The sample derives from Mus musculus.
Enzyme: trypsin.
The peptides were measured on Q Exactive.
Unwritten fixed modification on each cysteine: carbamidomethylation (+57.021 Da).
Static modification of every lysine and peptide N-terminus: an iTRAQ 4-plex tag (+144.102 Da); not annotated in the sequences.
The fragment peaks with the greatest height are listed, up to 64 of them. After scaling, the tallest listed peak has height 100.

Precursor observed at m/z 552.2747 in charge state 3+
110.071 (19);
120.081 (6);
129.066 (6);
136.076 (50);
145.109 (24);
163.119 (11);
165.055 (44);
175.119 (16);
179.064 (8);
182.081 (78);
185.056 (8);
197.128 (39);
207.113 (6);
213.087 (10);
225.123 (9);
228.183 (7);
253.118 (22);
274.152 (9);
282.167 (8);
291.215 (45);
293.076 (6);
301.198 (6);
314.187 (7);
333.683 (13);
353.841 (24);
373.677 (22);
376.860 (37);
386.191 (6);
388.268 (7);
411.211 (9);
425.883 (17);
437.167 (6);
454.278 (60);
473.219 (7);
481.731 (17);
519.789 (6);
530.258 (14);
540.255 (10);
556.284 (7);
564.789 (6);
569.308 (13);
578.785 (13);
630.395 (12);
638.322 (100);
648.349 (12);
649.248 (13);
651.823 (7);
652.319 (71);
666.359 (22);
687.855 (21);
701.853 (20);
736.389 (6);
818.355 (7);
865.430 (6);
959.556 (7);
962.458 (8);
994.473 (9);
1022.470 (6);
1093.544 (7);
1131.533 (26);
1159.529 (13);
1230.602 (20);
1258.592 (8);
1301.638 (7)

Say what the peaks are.
mz,ion
182.081,y1
253.118,y2
282.167,b1
411.211,b2
540.255,b3
962.458,b6
481.731,b6++
530.258,b7++
578.785,b8++
652.319,b9++
701.853,b10++
473.219,b6-NH3++
110.071,imm(H)
120.081,imm(F)
136.076,imm(Y)
145.109,tag ion

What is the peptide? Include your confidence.
1. HEEHERPPFVAY (confident, 99%)

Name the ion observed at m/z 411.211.
The peak at m/z 411.211 comes from b2, that is, the first 2 residues (HE), charge 1+.

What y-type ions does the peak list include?
y1 and y2.

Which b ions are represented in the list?
b1, b2, b3, b6, b7, b8, b9 and b10.

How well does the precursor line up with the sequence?
m/z (calc) = 552.2747; error = +0.1 ppm.